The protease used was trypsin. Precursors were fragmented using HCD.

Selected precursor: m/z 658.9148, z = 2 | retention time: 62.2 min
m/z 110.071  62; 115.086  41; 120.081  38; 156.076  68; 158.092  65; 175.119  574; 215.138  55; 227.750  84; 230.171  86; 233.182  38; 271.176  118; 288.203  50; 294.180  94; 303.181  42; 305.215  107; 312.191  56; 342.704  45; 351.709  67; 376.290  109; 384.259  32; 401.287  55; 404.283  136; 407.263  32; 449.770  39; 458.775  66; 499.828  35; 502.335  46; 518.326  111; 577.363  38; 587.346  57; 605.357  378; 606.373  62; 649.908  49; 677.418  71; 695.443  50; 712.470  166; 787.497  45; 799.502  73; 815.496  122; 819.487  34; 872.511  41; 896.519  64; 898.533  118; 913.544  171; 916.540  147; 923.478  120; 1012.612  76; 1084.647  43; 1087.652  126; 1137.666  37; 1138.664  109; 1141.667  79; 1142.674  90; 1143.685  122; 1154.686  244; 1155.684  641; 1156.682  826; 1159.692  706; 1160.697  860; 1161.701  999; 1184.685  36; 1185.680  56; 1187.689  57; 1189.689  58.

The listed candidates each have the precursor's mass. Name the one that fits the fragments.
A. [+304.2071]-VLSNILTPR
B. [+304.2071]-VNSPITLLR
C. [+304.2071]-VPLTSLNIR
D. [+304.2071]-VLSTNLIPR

Answer: B
Counting the matched b and y ions gives 3 for A, 12 for B, 4 for C and 4 for D.

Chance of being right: 99%
Assignments: y1-NH3 = 158.092, y1 = 175.119, y2-NH3 = 271.176, y2 = 288.203, internal PIT-H2O = 294.180, tag ion = 305.215, internal PIT = 312.191, a1 = 376.290, y3-NH3 = 384.259, y3 = 401.287, b1 = 404.283, y4 = 502.335, b2 = 518.326, a3 = 577.363, b3-H2O = 587.346, b3 = 605.357, precursor-H2O++ = 649.908, y6-NH3 = 695.443, y6 = 712.470, a5 = 787.497, y7 = 799.502, b5 = 815.496, y8-NH3 = 896.519, b6-H2O = 898.533, y8 = 913.544, b6 = 916.540